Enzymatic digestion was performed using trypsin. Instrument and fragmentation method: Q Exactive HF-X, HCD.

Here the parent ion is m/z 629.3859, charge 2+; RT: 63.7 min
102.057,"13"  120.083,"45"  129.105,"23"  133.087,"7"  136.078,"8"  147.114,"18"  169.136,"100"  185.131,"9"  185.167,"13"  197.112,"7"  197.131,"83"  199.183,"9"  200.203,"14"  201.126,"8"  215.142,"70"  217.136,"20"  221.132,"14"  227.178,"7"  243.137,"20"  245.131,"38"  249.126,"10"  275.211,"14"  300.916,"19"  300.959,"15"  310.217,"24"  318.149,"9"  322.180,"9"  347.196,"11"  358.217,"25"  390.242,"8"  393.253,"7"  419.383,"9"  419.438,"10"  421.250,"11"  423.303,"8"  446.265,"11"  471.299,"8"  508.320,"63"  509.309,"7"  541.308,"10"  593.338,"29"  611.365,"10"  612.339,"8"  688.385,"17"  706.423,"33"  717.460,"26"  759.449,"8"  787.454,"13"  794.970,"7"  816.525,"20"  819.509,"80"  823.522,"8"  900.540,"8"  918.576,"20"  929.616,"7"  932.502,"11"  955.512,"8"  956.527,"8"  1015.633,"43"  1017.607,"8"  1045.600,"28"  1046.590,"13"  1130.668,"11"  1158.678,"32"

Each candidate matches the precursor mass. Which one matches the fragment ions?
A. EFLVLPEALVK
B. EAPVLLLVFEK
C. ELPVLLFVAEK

The answer is ELPVLLFVAEK, option C.

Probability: 0.99
Ion assignments:
819.509: y7
215.142: a2
508.320: y9(2+)
120.083: F immonium
1015.633: y9
706.423: y6
593.338: y5
310.217: int LPV
129.105: y1-H2O
243.137: b2
918.576: y8
147.114: y1
102.057: a1
446.265: y4
347.196: y3
421.250: b4-H2O
322.180: b3-H2O
423.303: int LPVL
Looks chimeric with: VPVATGSLTELVTILDKK, 3+, precursor 628.72. Ions: b2 197.131, y2 275.211, y3 390.242, b7 612.339, y6 717.460, y7 816.525, y8 929.616